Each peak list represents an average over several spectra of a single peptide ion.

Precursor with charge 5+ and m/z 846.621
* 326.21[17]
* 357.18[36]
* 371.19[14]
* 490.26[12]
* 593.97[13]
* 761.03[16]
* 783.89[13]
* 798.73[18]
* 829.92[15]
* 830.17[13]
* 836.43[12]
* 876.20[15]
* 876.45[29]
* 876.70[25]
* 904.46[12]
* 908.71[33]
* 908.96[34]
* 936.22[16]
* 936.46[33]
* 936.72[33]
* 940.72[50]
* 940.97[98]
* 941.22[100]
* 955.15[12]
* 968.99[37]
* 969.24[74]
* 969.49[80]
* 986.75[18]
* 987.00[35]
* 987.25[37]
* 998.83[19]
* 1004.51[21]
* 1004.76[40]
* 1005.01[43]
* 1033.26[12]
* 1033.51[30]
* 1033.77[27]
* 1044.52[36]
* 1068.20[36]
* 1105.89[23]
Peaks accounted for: y7^2 (490.26), y14^3 (593.97), y19^3 (761.03), y20^3 (798.73), y21^3 (836.43), y24^3 (955.15), y25^3 (998.83), y26^3 (1044.52), y27^3 (1068.20), y28^3 (1105.89), b4 (357.18)
Peptide: VDAAIEESVIAHMNELLIALSDDAELSREDRYTQQQR, probability 0.90
PTMs: none; Chemical formula: C178H290N52O65S; Calculated monoisotopic mass: 4228.0706 Da; Protein: Uncharacterized protein YdcY (ydcY, P64455); Residues: 11-47

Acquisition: In terms of species, the sample is from Escherichia coli. Fragmentation = HCD.